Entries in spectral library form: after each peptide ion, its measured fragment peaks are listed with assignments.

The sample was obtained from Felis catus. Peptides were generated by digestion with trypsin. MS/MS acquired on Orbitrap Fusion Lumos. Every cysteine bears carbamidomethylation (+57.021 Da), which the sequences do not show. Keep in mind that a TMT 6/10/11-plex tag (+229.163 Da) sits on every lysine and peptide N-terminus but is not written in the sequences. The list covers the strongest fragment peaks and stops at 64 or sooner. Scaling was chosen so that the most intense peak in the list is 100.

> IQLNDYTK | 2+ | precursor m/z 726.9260
104.81	2	?
120.08	4	?
136.07	4	imm. Y
139.21	4	?
175.16	7	?
178.24	10	?
230.17	100	tag ion
238.00	5	?
294.66	4	?
301.21	15	?
315.26	32	a1
331.31	4	?
343.25	45	b1
356.72	5	?
372.28	6	?
376.27	29	y1
400.27	26	?
433.29	5	?
471.31	52	b2
472.62	4	?
477.32	18	y2
485.37	5	?
513.36	25	?
556.40	10	a3
584.39	11	b3
626.44	22	?
640.38	51	y3
670.45	6	a4
674.40	9	?
683.46	15	?
698.44	13	b4
704.91	8	?
717.92	13	p-H2O++
718.41	29	p-NH3++
741.48	5	?
755.41	15	y4
771.45	31	?
813.46	59	b5
827.47	5	?
828.47	34	?
869.45	36	y5
941.56	18	?
976.53	13	b6
982.53	30	y6
1054.64	11	?
1077.57	12	b7
1092.58	6	y7-H2O
1093.57	13	y7-NH3
1095.58	7	?
1110.59	32	y7
1223.68	15	?
1280.69	6	?
1294.71	38	?
1295.72	43	?
1298.72	31	?
1398.20	6	?
Assignment confidence: 0.99

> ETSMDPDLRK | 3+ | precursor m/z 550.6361
136.08	2	?
175.12	1	?
213.09	2	internal-DP
230.17	14	tag ion
270.19	1	internal-LR
288.20	5	?
314.72	2	y3-NH3++
315.26	1	?
322.73	3	?
323.23	100	y3++
331.22	2	a1
343.25	1	?
359.21	5	b1
376.27	8	y1
380.75	1	y4++
420.76	6	y5-NH3++
428.77	3	?
429.27	76	y5++
460.26	2	b2
473.32	2	?
488.34	1	?
489.33	2	?
500.28	2	?
504.33	1	?
515.35	2	y2-NH3
518.32	2	?
528.32	1	?
529.64	1	?
547.29	4	b3
628.43	2	y3-NH3
643.40	2	?
646.34	2	y9++
646.82	3	?
650.34	1	a4
678.33	4	b4
695.36	1	?
700.42	1	?
701.41	3	?
702.42	3	?
710.87	1	?
721.37	4	?
743.46	2	y4-NH3
746.89	3	?
747.39	6	?
749.33	1	?
757.44	2	?
775.35	1	b5-H2O
792.35	3	?
793.36	66	b5
840.51	1	y5-NH3
941.53	2	?
944.54	1	?
945.54	2	?
1005.44	16	b7
Assignment confidence: 0.99

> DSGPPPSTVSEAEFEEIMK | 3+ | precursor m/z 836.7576
120.08	28	imm. F
185.09	54	?
201.09	13	?
217.08	34	?
230.17	55	tag ion
249.12	15	?
262.09	25	?
277.12	14	?
280.35	12	?
293.65	43	?
329.09	12	?
342.18	38	?
343.25	39	?
362.73	30	?
371.08	12	?
376.27	96	y1
377.11	15	?
390.71	13	?
397.24	59	?
406.16	15	internal-EFE
406.25	25	?
442.32	38	?
448.18	17	?
453.78	28	?
466.74	17	?
467.24	20	?
475.74	31	?
489.25	57	b3
499.34	36	?
504.31	25	?
507.31	100	y2
513.31	68	?
525.28	32	?
534.28	14	?
559.78	13	?
569.29	16	y7-NH3++
586.30	26	b4
620.40	47	y3
633.32	22	?
683.36	13	b5
724.45	59	?
749.44	38	y4
780.29	13	?
793.48	45	?
803.92	16	?
811.48	90	?
815.44	39	?
867.44	23	b7
878.48	34	y5
896.58	20	?
906.56	21	?
922.05	13	?
924.57	66	?
950.48	23	b8-H2O
968.49	14	b8
973.52	15	?
1007.61	25	?
1025.62	36	?
1026.54	22	?
1067.55	26	b9
1154.58	22	b10
1283.62	23	b11
1401.73	16	?
1998.67	16	?
Assignment confidence: 0.99

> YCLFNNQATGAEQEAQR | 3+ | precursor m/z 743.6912
101.07	5	imm. Q
110.07	7	?
120.08	18	imm. F
136.07	13	imm. Y
175.12	10	y1
178.24	13	?
226.08	3	?
229.09	7	internal-NN
230.17	17	tag ion
243.11	4	internal-NQ
248.18	5	?
258.11	4	internal-EQ
277.14	5	?
312.91	4	?
340.12	4	?
359.13	6	?
365.24	4	a1
374.21	9	y3
376.27	13	?
393.23	5	b1
503.26	7	y4
505.32	7	?
512.74	9	?
515.30	4	?
521.25	10	?
521.75	5	y10-H2O++
525.27	5	a2
553.26	25	b2
557.89	4	?
576.77	7	?
585.28	10	?
614.29	6	y5-NH3
631.31	15	y5
638.35	10	a3
646.34	6	?
666.35	50	b3
674.31	4	?
687.38	4	?
705.40	4	?
711.41	5	?
711.91	100	?
760.36	15	y6
783.42	5	?
784.94	5	?
785.42	9	a4
813.41	37	b4
831.39	10	y7
834.47	11	?
865.42	5	?
888.42	44	y8
927.45	21	b5
952.51	5	?
972.45	4	?
989.46	44	y9
1013.51	4	a6
1036.57	7	?
1041.50	12	b6
1042.49	13	y10-H2O
1043.48	5	?
1060.50	25	y10
1264.68	4	?
1265.69	7	?
1329.69	4	?
1989.08	4	?
Assignment confidence: 0.99